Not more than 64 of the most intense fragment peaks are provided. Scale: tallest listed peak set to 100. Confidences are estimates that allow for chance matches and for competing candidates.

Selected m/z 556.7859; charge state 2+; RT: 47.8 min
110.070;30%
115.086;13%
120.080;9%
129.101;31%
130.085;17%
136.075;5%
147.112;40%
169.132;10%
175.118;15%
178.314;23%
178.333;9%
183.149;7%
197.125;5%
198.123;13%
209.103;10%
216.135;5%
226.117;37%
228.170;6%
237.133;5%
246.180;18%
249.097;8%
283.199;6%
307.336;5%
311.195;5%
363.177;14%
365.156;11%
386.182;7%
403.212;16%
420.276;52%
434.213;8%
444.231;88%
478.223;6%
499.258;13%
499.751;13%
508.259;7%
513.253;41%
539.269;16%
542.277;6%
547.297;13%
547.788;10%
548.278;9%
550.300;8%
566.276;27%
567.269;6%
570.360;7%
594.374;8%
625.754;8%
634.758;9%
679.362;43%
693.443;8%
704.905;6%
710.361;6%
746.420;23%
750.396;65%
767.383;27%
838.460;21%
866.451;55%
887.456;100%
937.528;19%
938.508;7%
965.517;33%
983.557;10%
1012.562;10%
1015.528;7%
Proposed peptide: PQHALYPMR
Confidence in the match: almost certain
Next best: n/a
Elemental formula: C50H77N15O12S
Precursor error: -2.2 ppm
Intensity explained: 46%
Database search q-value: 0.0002
Protein's organism: Rhodotorula toruloides
Precursor neutral mass: 1111.557 Da
Termini: one end was not made by the enzyme
Order not shown by the fragments: P7-M8
Assigned peaks:
887.456: y7+
444.231: y7++
750.396: y6+
679.362: y5+
226.117: b2+
110.070: Imm-H
566.276: y4+
403.212: y3+
175.118: y1+
363.177: b3+
198.123: a2+
499.751: y8-NH3++
547.297: b5+
547.788: p-H2O++
209.103: internal HA
548.278: p-NH3++
434.213: b4+
386.182: y3-NH3+
508.259: y8++
710.361: b6+
136.075: Imm-Y

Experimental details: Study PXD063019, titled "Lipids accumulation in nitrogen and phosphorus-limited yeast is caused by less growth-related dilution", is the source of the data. The study's record names Yarrowia lipolytica and Rhodotorula toruloides. The protein sample was treated with trypsin for digestion. Precursor fragmentation: HCD.